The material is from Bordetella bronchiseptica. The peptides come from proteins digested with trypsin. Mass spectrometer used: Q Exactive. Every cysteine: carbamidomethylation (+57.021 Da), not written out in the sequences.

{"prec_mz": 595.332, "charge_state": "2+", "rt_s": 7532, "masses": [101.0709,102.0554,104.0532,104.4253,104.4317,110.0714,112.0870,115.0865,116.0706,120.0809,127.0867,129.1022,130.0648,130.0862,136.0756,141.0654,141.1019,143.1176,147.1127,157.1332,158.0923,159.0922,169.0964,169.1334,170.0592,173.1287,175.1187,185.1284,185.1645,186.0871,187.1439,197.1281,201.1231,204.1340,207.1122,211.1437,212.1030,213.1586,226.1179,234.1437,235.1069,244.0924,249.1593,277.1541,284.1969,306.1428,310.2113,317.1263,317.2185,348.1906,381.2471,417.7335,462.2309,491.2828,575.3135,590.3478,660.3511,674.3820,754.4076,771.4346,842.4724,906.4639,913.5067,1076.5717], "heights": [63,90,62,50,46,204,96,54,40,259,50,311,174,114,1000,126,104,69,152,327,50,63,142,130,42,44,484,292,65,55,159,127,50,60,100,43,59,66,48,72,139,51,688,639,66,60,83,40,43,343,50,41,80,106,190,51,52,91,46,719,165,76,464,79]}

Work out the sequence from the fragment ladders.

Neutral precursor mass: 1188.649 Da, from m/z 595.332 at charge 2+.

y series, C-terminal residue first, counted from water plus a proton (19.018):
y1 175.1187: +156.1009 = R
y? 462.2309: +287.1122 = possibly T + W
y? 575.3135: +113.0826 = L/I
y? 674.3820: +99.0685 = V
y? 771.4346: +97.0526 = P
y? 842.4724: +71.0378 = A
y? 913.5067: +71.0343 = A
y? 1076.5717: +163.0650 = Y
Whole peptide (MH+) minus the last y ion: 113.09 = L/I

With a proton (1.007) as the starting point, the b ladder from the N-terminus reads:
b2 277.1541: +276.1468 = possibly L/I + Y
b3 348.1906: +71.0365 = A

That gives LYAAPVL[287.1122]R; these steps do not settle the rest. L = Leu or Ile.

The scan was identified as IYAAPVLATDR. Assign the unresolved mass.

- ATD: calculated 287.112, observed 287.1122
Calculated mass 1188.650 Da; observed 1188.649 Da.

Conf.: high
Peak identities: 112.0870 = imm(R-NH3), 136.0756 = imm(Y), 141.1019 = int. AP-CO, 157.1332 = int. LA-CO, 158.0923 = y1-NH3+, 169.0964 = int. AP, 169.1334 = int. PV-CO, 175.1187 = y1+, 185.1284 = int. LA, 185.1645 = int. VL-CO, 197.1281 = int. PV, 207.1122 = int. YA-CO, 213.1586 = int. VL, 235.1069 = int. YA, 249.1593 = a2+, 277.1541 = b2+, 284.1969 = int. VLA, 306.1428 = int. YAA, 310.2113 = int. PVL, 348.1906 = b3+, 381.2471 = int. APVL, 462.2309 = y4+, 575.3135 = y5+, 674.3820 = y6+, 754.4076 = y7-NH3+, 771.4346 = y7+, 842.4724 = y8+, 913.5067 = y9+, 1076.5717 = y10+